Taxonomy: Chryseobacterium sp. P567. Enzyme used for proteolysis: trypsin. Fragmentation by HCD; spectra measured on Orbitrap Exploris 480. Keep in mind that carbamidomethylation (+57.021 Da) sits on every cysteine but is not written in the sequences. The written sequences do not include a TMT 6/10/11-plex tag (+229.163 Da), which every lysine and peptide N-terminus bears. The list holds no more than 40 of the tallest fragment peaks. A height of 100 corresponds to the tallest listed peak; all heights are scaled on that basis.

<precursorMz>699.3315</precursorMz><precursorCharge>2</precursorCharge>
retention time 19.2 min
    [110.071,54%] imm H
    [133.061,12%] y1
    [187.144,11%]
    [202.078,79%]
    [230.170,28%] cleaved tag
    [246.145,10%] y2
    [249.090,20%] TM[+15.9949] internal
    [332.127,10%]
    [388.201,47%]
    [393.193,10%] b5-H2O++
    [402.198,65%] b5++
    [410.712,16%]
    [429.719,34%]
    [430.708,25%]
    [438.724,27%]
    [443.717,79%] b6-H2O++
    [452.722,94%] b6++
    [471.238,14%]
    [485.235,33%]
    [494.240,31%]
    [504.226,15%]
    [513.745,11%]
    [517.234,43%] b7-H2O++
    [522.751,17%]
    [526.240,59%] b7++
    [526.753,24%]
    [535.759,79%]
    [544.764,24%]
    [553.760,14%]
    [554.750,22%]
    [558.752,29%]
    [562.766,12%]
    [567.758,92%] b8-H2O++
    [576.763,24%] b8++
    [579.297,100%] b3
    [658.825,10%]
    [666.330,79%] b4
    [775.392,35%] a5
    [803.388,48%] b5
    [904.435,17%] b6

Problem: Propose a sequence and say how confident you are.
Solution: FSDSHTM[+15.9949]TLN (99%)

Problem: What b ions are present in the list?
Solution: b3, b4, b5, b6, b7 and b8.

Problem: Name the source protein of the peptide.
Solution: Carboxypeptidase regulatory-like domain-containing protein (EU348_17620, A0A411DRC8, Chryseobacterium indologenes), residues 292 to 301.

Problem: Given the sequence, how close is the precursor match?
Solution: The error is -0.8 ppm relative to the theoretical m/z of 699.3321.

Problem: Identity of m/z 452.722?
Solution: The signal at m/z 452.722 is annotated b6++: the first 6 residues (FSDSHT), charge 2+.